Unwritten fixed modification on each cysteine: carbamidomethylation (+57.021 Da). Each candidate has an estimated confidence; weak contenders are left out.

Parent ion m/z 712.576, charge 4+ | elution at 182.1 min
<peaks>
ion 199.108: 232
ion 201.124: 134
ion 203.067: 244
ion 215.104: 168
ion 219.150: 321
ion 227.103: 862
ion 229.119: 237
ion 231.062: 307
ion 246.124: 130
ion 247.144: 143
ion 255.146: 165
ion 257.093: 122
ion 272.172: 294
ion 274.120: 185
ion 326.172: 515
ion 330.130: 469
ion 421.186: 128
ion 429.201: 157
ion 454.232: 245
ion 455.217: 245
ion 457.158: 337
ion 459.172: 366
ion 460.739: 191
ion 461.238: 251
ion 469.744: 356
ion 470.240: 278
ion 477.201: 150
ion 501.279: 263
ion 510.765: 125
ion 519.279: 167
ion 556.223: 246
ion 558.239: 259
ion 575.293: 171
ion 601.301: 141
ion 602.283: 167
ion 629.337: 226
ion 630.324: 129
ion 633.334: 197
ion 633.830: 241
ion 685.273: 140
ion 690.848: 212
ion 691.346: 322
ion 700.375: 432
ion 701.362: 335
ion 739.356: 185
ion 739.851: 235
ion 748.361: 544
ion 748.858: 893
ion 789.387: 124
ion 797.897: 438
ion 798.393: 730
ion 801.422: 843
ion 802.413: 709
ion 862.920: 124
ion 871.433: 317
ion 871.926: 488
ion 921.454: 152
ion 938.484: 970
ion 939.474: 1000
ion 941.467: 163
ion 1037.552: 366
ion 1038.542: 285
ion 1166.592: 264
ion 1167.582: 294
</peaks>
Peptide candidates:
1. DDPEVQ[+0.9840]FSWFVDDVEVHTAQ[+0.9840]TQPR, probability 0.45
2. DDPEVQFSWFVDDVEVHTAQ[+0.9840]TQPR isolated at M+1, probability 0.35
3. DDPEVQ[+0.9840]FSWFVDDVEVHTAQTQPR isolated at M+1, probability 0.15
Deamidation and a 13C precursor both add about 1 Da.
What each peak is for the leading candidate: internal PE-CO 199.108, internal EV-CO 201.124, a2+ 203.067, internal VD 215.104, internal FV-CO 219.150, internal PE 227.103, internal EV 229.119, b2+ 231.062, internal SW-CO 246.124, internal FV 247.144, y2-NH3+ 255.146, y2+ 272.172, internal SW 274.120, internal PEV 326.172, internal VDD 330.130, internal VDDV 429.201, internal PEVQ[+0.9840] 455.217, b4+ 457.158, internal DDVE 459.172, y8-H2O++ 461.238, y8++ 470.240, internal FVDD 477.201, y4+ 501.279, y9-H2O++ 510.765, b5+ 556.223, y10-H2O++ 575.293, internal PEVQ[+0.9840]F 602.283, y5+ 630.324, y11++ 633.830, b6+ 685.273, y12++ 691.346, y6+ 701.362, y13-H2O++ 739.851, y13++ 748.858, y14-H2O++ 789.387, y14++ 798.393, y7+ 802.413, y15-H2O++ 862.920, y15++ 871.926, y8-H2O+ 921.454, y8+ 939.474, y9+ 1038.542, y10+ 1167.582

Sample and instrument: Cleavage enzyme: trypsin. Fragmentation was carried out by HCD, with Q Exactive HF as the instrument.